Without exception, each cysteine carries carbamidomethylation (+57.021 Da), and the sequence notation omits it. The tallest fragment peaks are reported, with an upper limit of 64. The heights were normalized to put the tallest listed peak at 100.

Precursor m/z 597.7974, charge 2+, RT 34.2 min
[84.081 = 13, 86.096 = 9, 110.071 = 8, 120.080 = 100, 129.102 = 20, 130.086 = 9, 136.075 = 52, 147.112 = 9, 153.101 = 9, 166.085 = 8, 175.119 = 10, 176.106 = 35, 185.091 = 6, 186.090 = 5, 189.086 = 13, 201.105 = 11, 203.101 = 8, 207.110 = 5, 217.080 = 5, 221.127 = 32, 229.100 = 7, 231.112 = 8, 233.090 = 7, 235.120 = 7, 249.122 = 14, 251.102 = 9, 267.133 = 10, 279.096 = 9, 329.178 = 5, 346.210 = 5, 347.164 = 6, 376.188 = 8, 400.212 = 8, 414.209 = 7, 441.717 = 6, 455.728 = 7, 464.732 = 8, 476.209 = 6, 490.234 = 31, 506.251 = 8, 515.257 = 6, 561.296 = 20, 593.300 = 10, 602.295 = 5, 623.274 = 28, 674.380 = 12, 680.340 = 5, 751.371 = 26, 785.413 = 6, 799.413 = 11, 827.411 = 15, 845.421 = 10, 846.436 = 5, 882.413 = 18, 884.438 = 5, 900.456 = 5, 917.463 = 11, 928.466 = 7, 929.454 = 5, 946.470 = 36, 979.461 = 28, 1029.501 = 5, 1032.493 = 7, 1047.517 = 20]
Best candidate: FTTSRPHTTF
Match confidence: near certain
Mods: none; Molecular formula: C54H79N15O16; Calculated monoisotopic mass: 1193.5829 Da; Precursor error: -2.2 ppm; Cleavages seen: 7 of 9; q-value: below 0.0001; Protein match: 60S ribosomal protein L18a (MEDL_65605, A0A8S3V934); Protein positions: 167-176; Taxon: Mytilus edulis
Fragment annotation: immonium F = 120.08, y8 = 946.47, a2 = 221.13, y9 = 1047.52, b7 = 827.41, b2 = 249.12, a7 = 799.41, y7 = 845.42, b5 = 593.30, y2 = 267.13, b8(2+) = 464.73, y1 = 166.09, b9-18(2+) = 506.25, b2-18 = 231.11, immonium H = 110.07, b8 = 928.47, b8-18(2+) = 455.73, b7(2+) = 414.21, b9(2+) = 515.26, y5 = 602.30, b9 = 1029.50

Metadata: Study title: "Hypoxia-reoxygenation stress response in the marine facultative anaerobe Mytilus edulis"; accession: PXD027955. Origin (species): Mytilus edulis. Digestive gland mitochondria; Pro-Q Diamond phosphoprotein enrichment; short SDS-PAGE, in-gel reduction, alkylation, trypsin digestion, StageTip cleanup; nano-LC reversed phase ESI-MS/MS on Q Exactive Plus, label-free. Experimental condition: material: digestive gland mitochondria; extract: phosphoprotein enrichment; treatment: hypoxia-reoxygenation (10 min anoxia, 15 min reoxygenation). Protein digestion was performed with trypsin.